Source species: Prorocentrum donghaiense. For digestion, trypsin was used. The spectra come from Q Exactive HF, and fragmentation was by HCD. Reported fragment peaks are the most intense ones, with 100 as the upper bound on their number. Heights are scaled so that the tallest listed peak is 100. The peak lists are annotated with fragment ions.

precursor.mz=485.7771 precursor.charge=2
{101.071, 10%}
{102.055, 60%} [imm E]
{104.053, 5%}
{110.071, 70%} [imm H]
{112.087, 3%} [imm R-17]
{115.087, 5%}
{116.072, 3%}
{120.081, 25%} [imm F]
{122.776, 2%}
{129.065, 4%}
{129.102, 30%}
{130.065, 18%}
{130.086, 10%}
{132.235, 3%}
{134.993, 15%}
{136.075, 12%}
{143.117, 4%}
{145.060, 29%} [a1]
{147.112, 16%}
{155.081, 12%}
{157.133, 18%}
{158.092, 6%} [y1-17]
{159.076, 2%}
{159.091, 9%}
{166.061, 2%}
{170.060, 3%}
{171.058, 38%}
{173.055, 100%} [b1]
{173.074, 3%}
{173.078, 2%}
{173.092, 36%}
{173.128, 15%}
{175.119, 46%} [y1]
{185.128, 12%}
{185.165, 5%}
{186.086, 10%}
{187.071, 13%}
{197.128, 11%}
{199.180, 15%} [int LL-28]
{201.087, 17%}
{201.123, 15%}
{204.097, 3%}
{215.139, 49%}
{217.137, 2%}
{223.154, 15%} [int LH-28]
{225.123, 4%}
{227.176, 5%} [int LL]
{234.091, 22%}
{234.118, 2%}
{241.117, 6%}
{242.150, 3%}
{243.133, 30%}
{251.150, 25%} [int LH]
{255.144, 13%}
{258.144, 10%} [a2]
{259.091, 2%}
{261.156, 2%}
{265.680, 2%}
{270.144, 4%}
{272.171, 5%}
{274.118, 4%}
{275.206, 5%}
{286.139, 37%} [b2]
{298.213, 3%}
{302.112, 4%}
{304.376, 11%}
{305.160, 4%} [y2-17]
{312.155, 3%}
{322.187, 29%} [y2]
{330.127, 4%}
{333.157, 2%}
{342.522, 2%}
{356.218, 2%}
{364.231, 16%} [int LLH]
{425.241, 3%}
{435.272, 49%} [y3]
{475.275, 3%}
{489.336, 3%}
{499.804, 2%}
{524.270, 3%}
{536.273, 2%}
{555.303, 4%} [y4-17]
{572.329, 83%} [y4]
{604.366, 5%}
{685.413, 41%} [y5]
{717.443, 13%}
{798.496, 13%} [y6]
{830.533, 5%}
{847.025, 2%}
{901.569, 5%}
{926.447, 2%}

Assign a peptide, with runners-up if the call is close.
(+43.01)-ELLHIFR
Match probability: 90%
Next best: n/a